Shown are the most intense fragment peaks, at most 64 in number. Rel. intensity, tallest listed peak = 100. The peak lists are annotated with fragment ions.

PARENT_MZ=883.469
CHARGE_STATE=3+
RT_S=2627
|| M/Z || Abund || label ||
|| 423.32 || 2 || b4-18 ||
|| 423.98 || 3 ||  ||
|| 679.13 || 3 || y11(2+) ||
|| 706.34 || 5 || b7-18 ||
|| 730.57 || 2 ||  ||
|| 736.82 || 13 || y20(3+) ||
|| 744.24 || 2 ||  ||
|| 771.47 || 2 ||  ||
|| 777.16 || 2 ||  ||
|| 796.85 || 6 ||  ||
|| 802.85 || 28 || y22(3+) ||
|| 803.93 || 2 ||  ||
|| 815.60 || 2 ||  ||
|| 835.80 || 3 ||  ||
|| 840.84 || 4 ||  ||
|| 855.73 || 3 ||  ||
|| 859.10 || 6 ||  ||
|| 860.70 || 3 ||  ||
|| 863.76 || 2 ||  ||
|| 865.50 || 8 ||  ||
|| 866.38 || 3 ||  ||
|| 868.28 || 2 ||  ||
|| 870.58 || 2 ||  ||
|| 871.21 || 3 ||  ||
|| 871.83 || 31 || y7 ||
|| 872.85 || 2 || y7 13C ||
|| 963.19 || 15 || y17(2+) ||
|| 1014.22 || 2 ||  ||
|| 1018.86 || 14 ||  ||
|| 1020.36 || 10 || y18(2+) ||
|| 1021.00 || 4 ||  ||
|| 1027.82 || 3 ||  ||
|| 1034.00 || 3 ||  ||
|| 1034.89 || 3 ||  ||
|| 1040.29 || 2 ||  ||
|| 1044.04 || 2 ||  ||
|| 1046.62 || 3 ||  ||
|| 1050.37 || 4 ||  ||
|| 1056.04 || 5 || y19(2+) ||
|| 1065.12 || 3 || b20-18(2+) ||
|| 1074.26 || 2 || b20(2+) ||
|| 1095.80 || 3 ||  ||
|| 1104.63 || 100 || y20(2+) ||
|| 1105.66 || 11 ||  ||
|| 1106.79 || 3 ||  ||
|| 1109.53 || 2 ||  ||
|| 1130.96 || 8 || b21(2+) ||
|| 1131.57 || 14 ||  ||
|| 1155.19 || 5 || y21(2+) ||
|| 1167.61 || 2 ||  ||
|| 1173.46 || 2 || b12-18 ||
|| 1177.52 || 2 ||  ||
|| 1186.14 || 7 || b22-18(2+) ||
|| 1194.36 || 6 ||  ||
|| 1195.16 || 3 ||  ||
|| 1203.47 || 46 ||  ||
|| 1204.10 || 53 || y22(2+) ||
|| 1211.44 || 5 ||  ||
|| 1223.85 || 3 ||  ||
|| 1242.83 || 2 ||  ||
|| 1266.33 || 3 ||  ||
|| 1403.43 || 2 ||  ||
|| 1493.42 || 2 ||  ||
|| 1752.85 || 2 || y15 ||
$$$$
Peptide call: QNPTPADGDPVVTEQDIQKIIEIK (prob. 0.99)
Calculated mass: 2647.3705 Da; Explained intensity: 59%; Backbone bonds with an ion: 11 of 23; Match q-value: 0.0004; Protein match: ATP-dependent Clp protease ATP-binding subunit ClpE (C8U37_10190, A0A2T5IR01); Location: 386-409; Protein's organism: Trichococcus patagoniensis; Stretches of unproven order: Q1-N2, G8-D9, P10-T13, E14-I17, Q18-I20, E22-K24

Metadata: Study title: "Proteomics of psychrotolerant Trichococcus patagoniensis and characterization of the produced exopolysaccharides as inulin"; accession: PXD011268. This one is from Trichococcus patagoniensis. Experimental condition: strain: DSM 18806T; material: cells; treatment: growth at 0 °C; extract: French press lysate, in-gel tryptic digest; fraction: gel slice b. Peptides were generated by digestion with trypsin. Acquired on LTQ Orbitrap with CID. Fragment masses are of low resolution, good to about 0.5 m/z.